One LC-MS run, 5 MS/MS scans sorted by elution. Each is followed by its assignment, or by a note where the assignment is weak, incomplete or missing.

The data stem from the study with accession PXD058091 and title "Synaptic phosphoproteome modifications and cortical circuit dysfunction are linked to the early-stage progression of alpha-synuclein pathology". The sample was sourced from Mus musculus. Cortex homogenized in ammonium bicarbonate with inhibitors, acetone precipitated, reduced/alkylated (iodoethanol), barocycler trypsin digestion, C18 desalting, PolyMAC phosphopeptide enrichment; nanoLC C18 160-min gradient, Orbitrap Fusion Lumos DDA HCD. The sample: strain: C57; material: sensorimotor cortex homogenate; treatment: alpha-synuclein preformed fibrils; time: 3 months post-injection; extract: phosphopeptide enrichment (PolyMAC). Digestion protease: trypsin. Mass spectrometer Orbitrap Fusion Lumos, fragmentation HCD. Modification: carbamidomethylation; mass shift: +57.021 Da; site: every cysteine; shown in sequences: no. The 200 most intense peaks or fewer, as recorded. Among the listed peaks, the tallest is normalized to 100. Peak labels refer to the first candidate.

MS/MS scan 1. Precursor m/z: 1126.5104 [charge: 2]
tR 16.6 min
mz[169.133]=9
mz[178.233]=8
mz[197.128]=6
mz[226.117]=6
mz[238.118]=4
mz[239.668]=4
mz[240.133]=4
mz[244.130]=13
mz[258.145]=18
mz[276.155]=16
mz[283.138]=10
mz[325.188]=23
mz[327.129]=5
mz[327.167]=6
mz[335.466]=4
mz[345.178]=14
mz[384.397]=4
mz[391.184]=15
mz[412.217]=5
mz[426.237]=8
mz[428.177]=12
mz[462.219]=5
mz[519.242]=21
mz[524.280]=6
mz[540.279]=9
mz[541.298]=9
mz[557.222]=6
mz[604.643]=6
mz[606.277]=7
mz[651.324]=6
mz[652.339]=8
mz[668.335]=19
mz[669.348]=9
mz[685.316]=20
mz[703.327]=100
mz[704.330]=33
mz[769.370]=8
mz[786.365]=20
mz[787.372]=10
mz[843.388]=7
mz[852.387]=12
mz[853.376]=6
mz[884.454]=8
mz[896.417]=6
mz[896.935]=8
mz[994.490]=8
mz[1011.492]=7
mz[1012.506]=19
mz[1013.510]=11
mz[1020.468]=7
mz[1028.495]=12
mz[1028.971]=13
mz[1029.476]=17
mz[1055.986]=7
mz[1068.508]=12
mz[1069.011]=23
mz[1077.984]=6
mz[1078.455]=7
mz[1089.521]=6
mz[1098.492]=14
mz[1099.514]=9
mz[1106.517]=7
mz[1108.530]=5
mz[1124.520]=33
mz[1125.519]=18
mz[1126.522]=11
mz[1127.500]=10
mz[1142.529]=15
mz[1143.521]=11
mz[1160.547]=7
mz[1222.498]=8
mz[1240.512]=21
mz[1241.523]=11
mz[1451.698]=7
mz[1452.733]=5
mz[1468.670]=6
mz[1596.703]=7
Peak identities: 276.155 -> y2 +EK, 391.184 -> y3 +D, 462.219 -> y4 +A, 519.242 -> y5 +G, 606.277 -> y6 +S, 703.327 -> y7 +P, 1240.512 -> y12, 244.130 -> b2 +DK, 345.178 -> b3 +T, 541.298 -> b5 +PV, 669.348 -> b6 +Q, 884.454 -> b8 +SQ, 1012.506 -> b9 +Q, 258.145 -> y2-H2O, 685.316 -> y7-H2O, 786.365 -> y8-H3PO4, 1142.529 -> y12-H3PO4, 1222.498 -> y12-H2O, 226.117 -> b2-H2O, 327.167 -> b3-H2O, 524.280 -> b5-NH3, 652.339 -> b6-NH3, 994.490 -> b9-H2O, 1451.698 -> b14-H3PO4, 169.133 -> int(PV-CO), 197.128 -> int(PV), 325.188 -> int(PVQ), 412.217 -> int(PVQS), 426.237 -> int(TPVQ), 428.177 -> int(PSGAD), 540.279 -> int(PVQSQ), 557.222 -> int(PSGADE), 668.335 -> int(PVQSQQ), 704.330 -> y7 isotope, 787.372 -> y8-H3PO4 isotope, 1013.510 -> b9 isotope, 1241.523 -> y12 isotope
Leading candidate: DKTPVQSQQPSATT(+79.97)PSGADEK (95%)
Species: Mus musculus | Stretches of unproven order: D1-K2, P4-V5, S7-Q8, P10-T14, E20-K21

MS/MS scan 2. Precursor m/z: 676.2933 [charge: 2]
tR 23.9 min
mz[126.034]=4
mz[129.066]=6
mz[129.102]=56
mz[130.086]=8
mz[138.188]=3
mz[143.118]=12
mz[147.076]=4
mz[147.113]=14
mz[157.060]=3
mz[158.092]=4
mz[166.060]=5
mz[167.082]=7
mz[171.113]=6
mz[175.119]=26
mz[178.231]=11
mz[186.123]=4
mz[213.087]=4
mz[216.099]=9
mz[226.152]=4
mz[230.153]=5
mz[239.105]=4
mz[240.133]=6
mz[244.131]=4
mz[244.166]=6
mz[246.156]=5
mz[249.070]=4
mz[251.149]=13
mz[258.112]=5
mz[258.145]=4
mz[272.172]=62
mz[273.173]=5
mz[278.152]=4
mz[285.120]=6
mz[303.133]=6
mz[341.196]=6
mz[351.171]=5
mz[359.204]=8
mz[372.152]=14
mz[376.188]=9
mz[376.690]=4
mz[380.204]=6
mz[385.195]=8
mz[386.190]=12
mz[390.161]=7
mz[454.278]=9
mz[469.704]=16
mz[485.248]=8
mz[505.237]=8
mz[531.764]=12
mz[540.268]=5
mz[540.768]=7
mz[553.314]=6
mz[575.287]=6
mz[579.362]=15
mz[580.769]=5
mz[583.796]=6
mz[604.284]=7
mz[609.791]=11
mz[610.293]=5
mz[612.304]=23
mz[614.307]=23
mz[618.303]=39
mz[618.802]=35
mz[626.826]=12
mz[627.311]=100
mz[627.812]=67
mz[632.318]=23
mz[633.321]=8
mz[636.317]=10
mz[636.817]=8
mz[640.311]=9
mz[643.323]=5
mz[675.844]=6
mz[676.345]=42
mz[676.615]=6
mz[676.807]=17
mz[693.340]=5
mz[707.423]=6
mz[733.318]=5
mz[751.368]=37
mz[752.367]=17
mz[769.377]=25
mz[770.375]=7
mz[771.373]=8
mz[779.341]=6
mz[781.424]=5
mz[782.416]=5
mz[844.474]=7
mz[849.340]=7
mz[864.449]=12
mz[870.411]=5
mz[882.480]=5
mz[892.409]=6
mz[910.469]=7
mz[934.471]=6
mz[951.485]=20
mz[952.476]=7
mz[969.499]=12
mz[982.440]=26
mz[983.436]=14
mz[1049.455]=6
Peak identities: 175.119 -> y1 +R, 272.172 -> y2 +P, 849.340 -> y6, 1049.455 -> y8 +SL, 303.133 -> b3 +SSQ, 390.161 -> b4 +S, 640.311 -> b6 +LH, 158.092 -> y1-NH3, 341.196 -> y3-H3PO4, 454.278 -> y4-H3PO4, 614.307 -> y5-H3PO4, 751.368 -> y6-H3PO4, 376.188 -> y6-H3PO4 2+, 864.449 -> y7-H3PO4, 951.485 -> y8-H3PO4, 540.268 -> y9-H3PO4 2+, 583.796 -> y10-H3PO4 2+, 157.060 -> b2-H2O, 285.120 -> b3-H2O, 372.152 -> b4-H2O, 982.440 -> b9-H3PO4, 147.076 -> a2, 627.311 -> parent-H3PO4 2+, 216.099 -> int(SQ), 251.149 -> int(LH), 273.173 -> y2 isotope, 376.690 -> y6-H3PO4 2+ isotope, 627.812 -> parent-H3PO4 2+ isotope, 752.367 -> y6-H3PO4 isotope, 983.436 -> b9-H3PO4 isotope
Leading candidate: SSQSLHCLS(+79.97)PR (99%)
Species: Mus musculus | Stretches of unproven order: S1-Q3, C7-S9

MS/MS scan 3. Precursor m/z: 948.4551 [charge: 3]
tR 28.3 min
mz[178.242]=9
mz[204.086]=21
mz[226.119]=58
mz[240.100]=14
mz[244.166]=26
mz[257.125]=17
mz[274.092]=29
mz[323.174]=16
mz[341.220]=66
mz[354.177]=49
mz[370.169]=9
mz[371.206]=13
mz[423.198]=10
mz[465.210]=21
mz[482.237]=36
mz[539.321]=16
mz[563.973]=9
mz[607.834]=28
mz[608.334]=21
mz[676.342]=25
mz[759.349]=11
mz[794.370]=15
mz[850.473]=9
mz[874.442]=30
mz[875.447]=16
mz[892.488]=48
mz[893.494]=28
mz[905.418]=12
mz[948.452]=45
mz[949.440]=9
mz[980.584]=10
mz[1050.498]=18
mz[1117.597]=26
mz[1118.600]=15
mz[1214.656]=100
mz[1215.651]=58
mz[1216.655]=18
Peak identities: 244.166 -> y2 +PK, 341.220 -> y3 +P, 539.321 -> y5 +PT, 892.488 -> y8 +PQQ, 1117.597 -> y10 +PQ, 1214.656 -> y11 +P, 607.834 -> y11 2+, 354.177 -> b5-H3PO4, 482.237 -> b6-H3PO4, 1050.498 -> b11-H3PO4, 948.452 -> parent 3+, 226.119 -> int(PQ), 257.125 -> int(QQ), 323.174 -> int(QPP), 676.342 -> int(PQQQPP), 608.334 -> y11 2+ isotope, 893.494 -> y8 isotope, 1118.600 -> y10 isotope, 1215.651 -> y11 isotope, 1216.655 -> y11 2nd isotope
Leading candidate: GS(+79.97)GVAQSPQQQPQQQPPQPQQPTPPK (80%) / GSGVAQS(+79.97)PQQQPQQQPPQPQQPTPPK (10%)
The peaks do not settle the modification site.
Species: Mus musculus

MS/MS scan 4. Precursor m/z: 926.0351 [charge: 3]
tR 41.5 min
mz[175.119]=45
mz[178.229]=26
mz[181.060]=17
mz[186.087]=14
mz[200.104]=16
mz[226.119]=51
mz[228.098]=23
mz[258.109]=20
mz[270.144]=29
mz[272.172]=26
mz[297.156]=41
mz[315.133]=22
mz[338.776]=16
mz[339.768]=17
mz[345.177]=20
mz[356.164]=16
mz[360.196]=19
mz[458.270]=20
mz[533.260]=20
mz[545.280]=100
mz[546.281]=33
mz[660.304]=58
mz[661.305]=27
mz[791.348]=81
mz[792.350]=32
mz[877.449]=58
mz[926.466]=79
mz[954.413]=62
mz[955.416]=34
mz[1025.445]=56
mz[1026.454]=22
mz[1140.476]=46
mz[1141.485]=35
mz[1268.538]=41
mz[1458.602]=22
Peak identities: 175.119 -> y1 +R, 360.196 -> y3 +GQ, 545.280 -> y5 +GQ, 660.304 -> y6 +D, 791.348 -> y7 +M, 954.413 -> y8 +Y, 1025.445 -> y9 +A, 1140.476 -> y10 +D, 1268.538 -> y11 +Q, 270.144 -> b3-H2O, 186.087 -> int(GQ), 200.104 -> int(AQ), 315.133 -> int(AQD), 345.177 -> int(SSAV), 546.281 -> y5 isotope, 661.305 -> y6 isotope, 792.350 -> y7 isotope, 955.416 -> y8 isotope, 1026.454 -> y9 isotope, 1141.485 -> y10 isotope
Leading candidate: LSSAVEAQS(+79.97)S(+79.97)TESAQDAYMDGQGQR (15%) / LSSAVEAQS(+79.97)ST(+79.97)ESAQDAYMDGQGQR (10%) / LSSAVEAQS(+79.97)STES(+79.97)AQDAYMDGQGQR (10%) / LSSAVEAQSS(+79.97)T(+79.97)ESAQDAYMDGQGQR (10%)
The peaks do not settle the modification site.

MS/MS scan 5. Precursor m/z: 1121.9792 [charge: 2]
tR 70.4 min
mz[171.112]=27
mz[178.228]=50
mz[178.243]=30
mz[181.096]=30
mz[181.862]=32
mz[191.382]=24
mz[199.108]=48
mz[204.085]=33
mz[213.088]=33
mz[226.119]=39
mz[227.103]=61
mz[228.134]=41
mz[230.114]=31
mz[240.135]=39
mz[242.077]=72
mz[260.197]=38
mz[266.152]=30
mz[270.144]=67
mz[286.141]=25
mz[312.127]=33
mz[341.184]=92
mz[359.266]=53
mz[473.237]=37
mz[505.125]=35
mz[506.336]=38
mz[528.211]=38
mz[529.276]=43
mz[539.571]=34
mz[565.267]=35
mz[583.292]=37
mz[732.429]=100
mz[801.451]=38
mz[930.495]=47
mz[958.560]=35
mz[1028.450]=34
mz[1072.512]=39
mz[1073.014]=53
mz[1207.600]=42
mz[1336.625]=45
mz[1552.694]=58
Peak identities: 260.197 -> y2 +LK, 359.266 -> y3 +V, 506.336 -> y4 +F, 732.429 -> y6 +PE, 1028.450 -> y8 +ES(+79.97), 171.112 -> b2 +AV, 286.141 -> b3 +D, 801.451 -> y7-H3PO4, 930.495 -> y8-H3PO4, 1207.600 -> y10-H3PO4, 1336.625 -> y11-H3PO4, 1552.694 -> y13-H3PO4, 473.237 -> int(PEFV)
Leading candidate: AVDSGYDTENYES(+79.97)PEFVLK (99%)
Species: Mus musculus | Stretches of unproven order: A1-V2, S4-Y11, E12-S13, P14-E15, L18-K19